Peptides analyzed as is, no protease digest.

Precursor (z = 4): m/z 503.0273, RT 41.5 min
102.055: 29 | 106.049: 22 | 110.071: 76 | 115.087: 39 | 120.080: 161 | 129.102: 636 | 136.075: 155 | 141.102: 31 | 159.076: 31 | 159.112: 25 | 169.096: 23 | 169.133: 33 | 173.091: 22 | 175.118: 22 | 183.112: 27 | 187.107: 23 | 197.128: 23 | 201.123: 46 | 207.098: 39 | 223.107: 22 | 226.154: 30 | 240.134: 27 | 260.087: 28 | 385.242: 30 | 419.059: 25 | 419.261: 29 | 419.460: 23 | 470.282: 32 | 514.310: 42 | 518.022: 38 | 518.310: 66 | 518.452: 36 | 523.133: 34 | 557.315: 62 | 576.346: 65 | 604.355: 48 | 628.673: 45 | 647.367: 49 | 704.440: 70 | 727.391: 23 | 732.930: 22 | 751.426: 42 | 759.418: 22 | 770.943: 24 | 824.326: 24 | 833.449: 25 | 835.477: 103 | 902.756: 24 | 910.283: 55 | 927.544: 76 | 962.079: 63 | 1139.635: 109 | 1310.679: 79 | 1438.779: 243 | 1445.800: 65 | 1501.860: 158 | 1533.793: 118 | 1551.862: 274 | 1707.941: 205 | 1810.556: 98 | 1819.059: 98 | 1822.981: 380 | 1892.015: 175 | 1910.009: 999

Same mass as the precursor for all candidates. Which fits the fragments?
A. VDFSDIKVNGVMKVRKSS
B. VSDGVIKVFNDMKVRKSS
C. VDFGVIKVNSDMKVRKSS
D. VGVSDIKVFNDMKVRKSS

Option B, VSDGVIKVFNDMKVRKSS. Matched fragment ions of the b and y series: 5 for A, 11 for B, 5 for C and 8 for D.

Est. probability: 0.99
Interpreted peaks: 106.049 is y_1 | 120.080 is imm. F | 159.112 is a_2 | 169.096 is b_2-H2O | 187.107 is b_2 | 260.087 is int. SDG | 576.346 is y_5 | 704.440 is y_6 | 835.477 is y_7 | 1310.679 is y_11 | 1438.779 is y_12 | 1551.862 is y_13 | 1707.941 is y_15 | 1822.981 is y_16 | 1910.009 is y_17